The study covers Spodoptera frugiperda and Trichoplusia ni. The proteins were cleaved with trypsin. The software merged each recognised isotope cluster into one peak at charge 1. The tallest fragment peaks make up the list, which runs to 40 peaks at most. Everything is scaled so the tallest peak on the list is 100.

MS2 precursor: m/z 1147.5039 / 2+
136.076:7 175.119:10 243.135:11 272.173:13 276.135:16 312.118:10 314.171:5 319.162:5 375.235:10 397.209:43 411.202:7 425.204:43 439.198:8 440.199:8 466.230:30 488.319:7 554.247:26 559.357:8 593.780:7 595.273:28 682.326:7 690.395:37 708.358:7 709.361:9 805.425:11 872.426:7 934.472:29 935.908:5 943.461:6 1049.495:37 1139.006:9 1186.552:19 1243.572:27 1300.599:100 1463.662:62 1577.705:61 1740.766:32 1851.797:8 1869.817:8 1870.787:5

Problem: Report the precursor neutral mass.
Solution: The neutral mass is 2292.993 Da, from (m/z − 1.00728) × 2.

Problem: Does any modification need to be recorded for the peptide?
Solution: Yes. Reportable: cyclisation to pyroglutamate on the N-terminus.

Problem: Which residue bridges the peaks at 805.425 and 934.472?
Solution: The interval measures 129.047 and matches glutamate (E), residue mass 129.043.

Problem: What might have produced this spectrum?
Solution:
  (-17.03)-QEAIEYNYGGHDEDMALTVR | 99%

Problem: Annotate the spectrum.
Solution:
136.076  Y immonium
175.119  y1
243.135  internal-IE
312.118  b3
314.171  internal-EAI
375.235  y3
397.209  a4
425.204  b4
488.319  y4
554.247  b5
559.357  y5
593.780  y10^2+
690.395  y6
805.425  y7
934.472  y8
1049.495  y9
1186.552  y10
1243.572  y11
1300.599  y12
1463.662  y13
1577.705  y14
1740.766  y15
1851.797  y16-18
1869.817  y16

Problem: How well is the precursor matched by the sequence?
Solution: Error in ppm: -1.1 (calculated m/z 1147.5051).

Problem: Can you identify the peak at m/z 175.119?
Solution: m/z 175.119 represents y1, namely the last residue (R), charge 1+.

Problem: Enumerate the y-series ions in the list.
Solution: y1, y3, y4, y5, y6, y7, y8, y9, y10, y11, y12, y13, y14, y15 and y16.